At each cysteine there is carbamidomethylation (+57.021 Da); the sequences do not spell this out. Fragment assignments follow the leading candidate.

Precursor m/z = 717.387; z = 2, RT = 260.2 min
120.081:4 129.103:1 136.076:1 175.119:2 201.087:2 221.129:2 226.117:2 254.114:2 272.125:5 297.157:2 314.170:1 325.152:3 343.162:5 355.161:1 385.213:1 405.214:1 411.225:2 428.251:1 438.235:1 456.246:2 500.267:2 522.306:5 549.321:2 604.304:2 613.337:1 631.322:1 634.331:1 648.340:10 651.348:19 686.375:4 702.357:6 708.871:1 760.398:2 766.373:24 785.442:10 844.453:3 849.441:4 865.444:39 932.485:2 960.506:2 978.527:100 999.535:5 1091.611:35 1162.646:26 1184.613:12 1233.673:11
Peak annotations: 120.081 imm. F, 175.119 y1, 201.087 b2, 254.114 b3-H2O, 272.125 b3, 325.152 b4-H2O, 343.162 b4, 428.251 a5, 438.235 b5-H2O, 456.246 b5, 522.306 y4, 651.348 y5, 708.871 precursor-NH3++, 766.373 y6, 865.444 y7, 978.527 y8, 1091.611 y9, 1162.646 y10
Rank 1: EAAAILVDEFLSR
Chance of being right: 99%
Modified residues: none | Molecular formula: C64H104N16O21 | Monoisotopic mass: 1432.7562 Da | Matched intensity: 75% | Species: Toxoplasma gondii | Measured neutral mass: 1432.759 Da | Order not shown by the fragments: E1-A2, F10-S12

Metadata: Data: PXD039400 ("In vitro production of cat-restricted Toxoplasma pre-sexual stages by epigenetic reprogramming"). The study covers Homo sapiens and Toxoplasma gondii RH. Sample conditions: strain: RH AP2XII-1 mAID / AP2XI-2 mAID; material: infected human foreskin fibroblast cells; genotype: AP2XII-1 and AP2XI-2 conditional double knockdown (auxin-inducible degron); treatment: indole-3-acetic acid (AP2 depletion); time: 48 h; medium: DMEM with 10% fetal bovine serum. The protease here was trypsin. These spectra were measured on Q Exactive HF.